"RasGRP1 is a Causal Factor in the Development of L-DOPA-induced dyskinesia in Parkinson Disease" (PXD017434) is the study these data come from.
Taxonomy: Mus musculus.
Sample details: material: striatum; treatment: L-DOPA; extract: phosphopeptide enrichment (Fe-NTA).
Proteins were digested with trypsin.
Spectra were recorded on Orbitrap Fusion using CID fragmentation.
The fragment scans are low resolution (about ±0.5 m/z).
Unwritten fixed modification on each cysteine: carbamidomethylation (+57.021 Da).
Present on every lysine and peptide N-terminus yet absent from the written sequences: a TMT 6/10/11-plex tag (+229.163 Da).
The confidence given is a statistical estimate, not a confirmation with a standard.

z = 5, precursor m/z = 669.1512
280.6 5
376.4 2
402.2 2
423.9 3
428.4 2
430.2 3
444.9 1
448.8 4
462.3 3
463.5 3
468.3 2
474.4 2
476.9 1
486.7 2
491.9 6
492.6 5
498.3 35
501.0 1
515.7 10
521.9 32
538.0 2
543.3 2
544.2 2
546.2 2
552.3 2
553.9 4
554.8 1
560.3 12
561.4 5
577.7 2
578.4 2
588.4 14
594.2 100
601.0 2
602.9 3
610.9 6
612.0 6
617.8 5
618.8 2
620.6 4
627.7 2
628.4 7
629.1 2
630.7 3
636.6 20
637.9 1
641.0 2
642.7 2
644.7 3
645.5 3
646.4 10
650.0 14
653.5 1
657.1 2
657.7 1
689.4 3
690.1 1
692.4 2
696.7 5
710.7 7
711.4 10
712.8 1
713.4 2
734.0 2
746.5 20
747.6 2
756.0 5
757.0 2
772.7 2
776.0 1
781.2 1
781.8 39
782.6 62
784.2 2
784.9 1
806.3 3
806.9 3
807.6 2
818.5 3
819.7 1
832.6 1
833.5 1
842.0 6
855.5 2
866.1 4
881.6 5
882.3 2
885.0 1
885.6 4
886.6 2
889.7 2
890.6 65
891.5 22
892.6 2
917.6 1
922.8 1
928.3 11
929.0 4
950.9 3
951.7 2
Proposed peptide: KEGDGSATTDAAPATS(ph)PKAEEPSK - probable; else KEGDGSATTDAAPAT(ph)SPKAEEPSK - unlikely
PTMs: phosphorylation on S16 | Elemental formula: C128[13C]16H238N31[15N]4O52P | Precursor mass error: -0.4 ppm | Explained intensity: 40% | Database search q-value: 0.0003 | Protein: Neuromodulin (Gap43, P06837) | Location: 81-104 | Precursor neutral mass: 3340.720 Da
Assigned peaks under the best match:
  376.4 y1
  560.3 y3
  689.4 y4
  818.5 y5
  890.6 y12²⁺
  594.2 y12³⁺
  711.4 b10²⁺
  746.5 b11²⁺
  781.8 b12²⁺
  866.1 b14²⁺
  950.9 b16-H3PO4²⁺
  650.0 precursor-H3PO4⁵⁺
  561.4 y3+i